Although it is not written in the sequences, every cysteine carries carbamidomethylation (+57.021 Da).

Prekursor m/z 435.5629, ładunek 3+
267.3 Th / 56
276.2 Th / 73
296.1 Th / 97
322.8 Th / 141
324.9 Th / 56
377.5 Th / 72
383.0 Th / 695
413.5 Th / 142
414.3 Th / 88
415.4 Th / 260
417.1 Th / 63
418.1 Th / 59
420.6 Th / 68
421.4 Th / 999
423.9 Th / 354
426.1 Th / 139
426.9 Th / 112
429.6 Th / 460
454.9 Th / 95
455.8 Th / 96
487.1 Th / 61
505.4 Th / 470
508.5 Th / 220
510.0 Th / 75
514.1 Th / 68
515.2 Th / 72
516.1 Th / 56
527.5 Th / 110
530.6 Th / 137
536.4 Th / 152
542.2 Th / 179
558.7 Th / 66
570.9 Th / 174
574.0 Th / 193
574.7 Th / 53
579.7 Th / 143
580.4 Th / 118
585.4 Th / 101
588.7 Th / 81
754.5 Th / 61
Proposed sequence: [Carbamyl]-DHVRPFLYSK
Match probability: 80%
Precursor neutral mass: 1303.667 Da
Interpreted peaks: b4(2+) 276.2, b2 296.1, b5(2+) 324.9, y9(3+) 383.0, p-18(3+) 429.6, b7(2+) 454.9, y7(2+) 455.8, y8(2+) 505.4, b8(2+) 536.4, b9-18(2+) 570.9, y9(2+) 574.0, b9(2+) 579.7, y6 754.5

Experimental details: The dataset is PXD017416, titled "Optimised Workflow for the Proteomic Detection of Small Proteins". Species: Bacillus subtilis subsp. subtilis str. 168. Sample conditions: strain: 168 trp+; material: cells; extract: Lys-C digest; method: LTQ Orbitrap Elite, CID. Fragmentation: CID. Fragments were measured at unit resolution, so match them within 0.5 m/z.